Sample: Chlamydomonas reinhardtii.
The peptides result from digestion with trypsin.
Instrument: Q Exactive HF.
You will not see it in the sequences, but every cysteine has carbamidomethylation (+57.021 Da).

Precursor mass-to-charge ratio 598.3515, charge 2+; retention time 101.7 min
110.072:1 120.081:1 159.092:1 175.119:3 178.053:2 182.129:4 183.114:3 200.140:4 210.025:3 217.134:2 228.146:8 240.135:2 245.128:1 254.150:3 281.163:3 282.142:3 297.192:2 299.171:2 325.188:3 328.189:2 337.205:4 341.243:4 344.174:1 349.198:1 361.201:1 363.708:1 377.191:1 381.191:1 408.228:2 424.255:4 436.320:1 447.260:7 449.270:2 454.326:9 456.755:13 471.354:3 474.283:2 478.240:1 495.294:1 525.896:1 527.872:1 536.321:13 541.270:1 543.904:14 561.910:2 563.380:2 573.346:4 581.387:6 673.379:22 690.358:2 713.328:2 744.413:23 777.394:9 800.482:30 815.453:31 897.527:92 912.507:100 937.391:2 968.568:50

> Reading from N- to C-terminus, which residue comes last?
Arginine [R].

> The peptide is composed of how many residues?
Number of residues: 11.

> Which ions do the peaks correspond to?
897.527	y8+
968.568	y9+
800.482	y7+
573.346	y4+
200.140	a2+
424.255	int(PGGIV)
281.163	b3-H2O+
175.119	y1+
282.142	b3-NH3+
325.188	int(VAPG)
299.171	b3+
474.283	y3+
449.270	y8++
159.092	immonium W
361.201	y2+
344.174	y2-NH3+

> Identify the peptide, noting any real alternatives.
QVAPGGIVIWR (almost certain, 99%)

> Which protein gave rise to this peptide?
Betaine lipid synthase (BTA1, Q6DN05), residues 605 to 615.

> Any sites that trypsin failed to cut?
None present.

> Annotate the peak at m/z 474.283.
The peak at m/z 474.283 comes from y3+, that is, the last 3 residues (IWR), charge 1+.

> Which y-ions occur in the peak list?
y1, y2, y3, y4, y7, y8 and y9.